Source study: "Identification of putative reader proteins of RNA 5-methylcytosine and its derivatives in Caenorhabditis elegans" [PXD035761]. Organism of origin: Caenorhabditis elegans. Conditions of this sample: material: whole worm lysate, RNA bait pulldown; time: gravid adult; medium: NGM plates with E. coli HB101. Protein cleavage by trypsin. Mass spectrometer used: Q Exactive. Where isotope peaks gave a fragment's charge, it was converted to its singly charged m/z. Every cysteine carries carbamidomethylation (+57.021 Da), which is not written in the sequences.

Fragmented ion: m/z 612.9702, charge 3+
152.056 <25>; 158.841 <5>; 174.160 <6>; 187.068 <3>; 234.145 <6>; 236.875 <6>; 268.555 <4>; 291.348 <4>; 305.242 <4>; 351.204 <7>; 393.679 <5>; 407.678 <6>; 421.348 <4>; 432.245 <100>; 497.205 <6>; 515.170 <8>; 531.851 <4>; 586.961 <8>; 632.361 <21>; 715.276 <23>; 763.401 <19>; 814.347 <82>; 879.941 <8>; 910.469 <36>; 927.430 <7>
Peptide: GFDHSGNVIFMSIPTSK
Estimated confidence: probable
Elemental formula: C82H125N21O25S | Monoisotopic mass: 1835.8876 Da | Precursor mass error: +0.6 ppm | Explained intensity: 74% | Cleavages seen: 7 of 16 | Protein: Uncharacterized helicase C28H8.3 (C28H8.3, Q09475) | Protein positions: 1351-1367 | Observed mass: 1835.889 Da
Annotated peaks: y2 +SK 234.145, y4 +PT 432.245, y6 +SI 632.361, y7 +M 763.401, y8 +F 910.469, b7 715.276, b8 +V 814.347, b8^2 407.678, b9 +I 927.430